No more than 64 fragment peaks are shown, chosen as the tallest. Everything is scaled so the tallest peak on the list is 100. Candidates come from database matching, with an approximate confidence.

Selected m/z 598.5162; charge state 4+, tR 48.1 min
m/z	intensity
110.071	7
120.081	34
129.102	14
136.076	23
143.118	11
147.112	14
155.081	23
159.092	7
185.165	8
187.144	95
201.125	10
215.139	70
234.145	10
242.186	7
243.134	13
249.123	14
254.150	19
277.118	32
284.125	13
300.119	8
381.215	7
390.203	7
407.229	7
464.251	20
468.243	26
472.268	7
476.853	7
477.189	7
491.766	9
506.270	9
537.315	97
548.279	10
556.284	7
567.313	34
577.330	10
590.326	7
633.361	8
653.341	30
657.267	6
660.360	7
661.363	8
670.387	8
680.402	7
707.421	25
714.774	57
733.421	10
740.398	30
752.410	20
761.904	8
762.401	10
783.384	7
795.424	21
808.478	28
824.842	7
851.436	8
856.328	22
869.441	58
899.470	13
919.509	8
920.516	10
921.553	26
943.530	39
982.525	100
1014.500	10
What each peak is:
| m/z | ion |
|---|---|
| 147.11 | y1 |
| 234.15 | y2 |
| 381.22 | y3 |
| 468.24 | y4 |
| 567.31 | y5 |
| 680.40 | y6 |
| 795.42 | y7 |
| 657.27 | b10 2+ |
| 714.77 | b11 2+ |
| 476.85 | b11 3+ |
| 856.33 | b14 2+ |
| 129.10 | y1-H2O |
| 284.13 | int. DPA |
| 110.07 | Imm-H |
| 120.08 | Imm-F |
| 159.09 | Imm-W |
| 477.19 | b11 3+ M+1 |
Peptide: FWAHEHWGM(ox)DDPADIVSFSK
Estimated confidence: probable
Elemental formula: C110H147N27O32S
Theoretical neutral mass: 2390.0426 Da
Mass error: -2.9 ppm
Neutral mass: 2390.036 Da

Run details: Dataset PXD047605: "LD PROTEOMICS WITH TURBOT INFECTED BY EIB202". Sample source (organism): Scophthalmus maximus. Sample conditions: material: liver lipid droplets; time: 48 hours post-injection; treatment: PBS injection (control). The digesting enzyme was trypsin. MS/MS on Q Exactive HF, fragmentation by HCD.